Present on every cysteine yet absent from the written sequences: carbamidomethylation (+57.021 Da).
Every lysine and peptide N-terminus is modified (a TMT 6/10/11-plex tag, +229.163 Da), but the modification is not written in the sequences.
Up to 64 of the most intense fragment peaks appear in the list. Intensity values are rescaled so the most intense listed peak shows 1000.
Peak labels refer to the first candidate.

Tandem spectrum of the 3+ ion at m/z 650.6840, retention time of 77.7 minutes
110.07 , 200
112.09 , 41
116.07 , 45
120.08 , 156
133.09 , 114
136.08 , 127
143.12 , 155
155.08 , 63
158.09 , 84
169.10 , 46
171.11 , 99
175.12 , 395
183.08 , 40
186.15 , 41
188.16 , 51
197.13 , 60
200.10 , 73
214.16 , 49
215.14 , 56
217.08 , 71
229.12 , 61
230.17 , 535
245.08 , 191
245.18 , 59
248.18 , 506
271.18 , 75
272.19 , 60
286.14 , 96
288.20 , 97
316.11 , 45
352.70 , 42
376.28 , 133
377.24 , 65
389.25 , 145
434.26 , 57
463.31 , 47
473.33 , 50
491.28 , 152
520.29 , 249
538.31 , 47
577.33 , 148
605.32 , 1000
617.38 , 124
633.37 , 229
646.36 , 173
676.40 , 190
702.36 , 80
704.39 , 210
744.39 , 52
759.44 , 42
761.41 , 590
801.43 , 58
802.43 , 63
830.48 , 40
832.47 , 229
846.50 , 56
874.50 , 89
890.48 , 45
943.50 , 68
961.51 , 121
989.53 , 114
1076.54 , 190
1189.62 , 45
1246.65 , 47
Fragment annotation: 175.12 y1+ +R; 288.20 y2+ +L; 389.25 y3+ +T; 520.29 y4+ +M; 633.37 y5+ +I; 832.47 y7+ +AQ; 961.51 y8+ +E; 1076.54 y9+ +D; 1246.65 y11+ +GL; 377.24 b1+ +F; 434.26 b2+ +G; 491.28 b3+ +G; 605.32 b4+ +N; 704.39 b5+ +V; 761.41 b6+ +G; 874.50 b7+ +L; 989.53 b8+ +D; 158.09 y1-NH3+; 271.18 y2-NH3+; 943.50 y8-H2O+; 744.39 b6-NH3+; 577.33 a4+; 676.40 a5+; 846.50 a7+; 143.12 internal-GL-CO; 171.11 internal-GL; 197.13 internal-TL-H2O; 200.10 internal-AQ; 215.14 internal-TL; 217.08 internal-DE-CO; 229.12 internal-LD; 245.08 internal-DE; 286.14 internal-GLD; 316.11 internal-DEA; 112.09 immonium R-NH3; 120.08 immonium F; 230.17 whole tag
Proposed peptide: FGGNVGLDEAQIMTLR
Estimated confidence: 0.99
Molecular formula: C82[13C]4H141N22[15N]O26S; Protein: Pentapeptide repeat (Synpcc7942_0415, Q31R72); Organism: Synechococcus elongatus; Measured neutral mass: 1949.030 Da; Order not shown by the fragments: A10-Q11

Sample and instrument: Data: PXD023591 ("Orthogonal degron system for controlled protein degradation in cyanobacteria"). The sample material stems from Synechococcus elongatus PCC 7942 = FACHB-805. Sample details: strain: PCC 7942; method: TMT labelling, nanoLC-MS/MS Q Exactive HF-X, HCD DDA; mixed conditions: uninduced, 2 h induced, 4 h induced degron system (3 replicates each). For digestion, trypsin was used.